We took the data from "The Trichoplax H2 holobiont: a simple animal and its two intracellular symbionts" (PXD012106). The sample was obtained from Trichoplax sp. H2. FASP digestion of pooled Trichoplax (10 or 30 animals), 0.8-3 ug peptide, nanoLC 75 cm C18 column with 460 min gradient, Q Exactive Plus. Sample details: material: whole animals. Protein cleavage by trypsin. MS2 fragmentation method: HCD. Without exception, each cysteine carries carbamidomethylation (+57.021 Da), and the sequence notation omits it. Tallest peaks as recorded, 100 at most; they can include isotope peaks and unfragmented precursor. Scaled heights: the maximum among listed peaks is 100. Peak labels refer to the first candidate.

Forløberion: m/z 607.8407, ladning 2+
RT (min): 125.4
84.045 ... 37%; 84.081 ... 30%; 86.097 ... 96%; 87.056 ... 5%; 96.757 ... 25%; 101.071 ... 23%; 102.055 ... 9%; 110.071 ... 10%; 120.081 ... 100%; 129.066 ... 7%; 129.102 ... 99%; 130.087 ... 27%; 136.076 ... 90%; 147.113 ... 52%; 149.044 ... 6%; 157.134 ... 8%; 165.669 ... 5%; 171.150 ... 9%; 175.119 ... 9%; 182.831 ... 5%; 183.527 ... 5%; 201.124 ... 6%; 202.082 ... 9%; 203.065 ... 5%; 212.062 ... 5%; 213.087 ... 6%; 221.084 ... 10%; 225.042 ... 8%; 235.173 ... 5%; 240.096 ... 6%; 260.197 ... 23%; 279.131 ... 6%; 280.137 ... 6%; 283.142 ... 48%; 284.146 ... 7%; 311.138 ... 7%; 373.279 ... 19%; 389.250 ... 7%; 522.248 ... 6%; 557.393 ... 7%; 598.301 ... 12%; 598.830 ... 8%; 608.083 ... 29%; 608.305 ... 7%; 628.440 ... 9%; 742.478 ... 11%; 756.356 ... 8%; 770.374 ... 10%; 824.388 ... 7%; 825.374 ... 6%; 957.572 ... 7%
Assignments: 147.113 -> y1 +K; 260.197 -> y2 +L; 373.279 -> y3 +L; 557.393 -> y5 +AI; 628.440 -> y6 +A; 742.478 -> y7 +N; 957.572 -> y9 +TN; 129.102 -> y1-H2O; 130.087 -> y1-NH3; 240.096 -> b2-H2O; 824.388 -> b8-H2O; 825.374 -> b8-NH3; 101.071 -> a1; 598.830 -> p-H2O²⁺; 84.045 -> E-H2O immonium; 84.081 -> K-NH3 immonium; 86.097 -> L/I immonium; 87.056 -> N immonium; 102.055 -> E immonium
Proposed sequence: QETNNAAILLK (confident)
Mods: none
Molecular formula: C52H91N15O18
Neutral mass: 1213.667 Da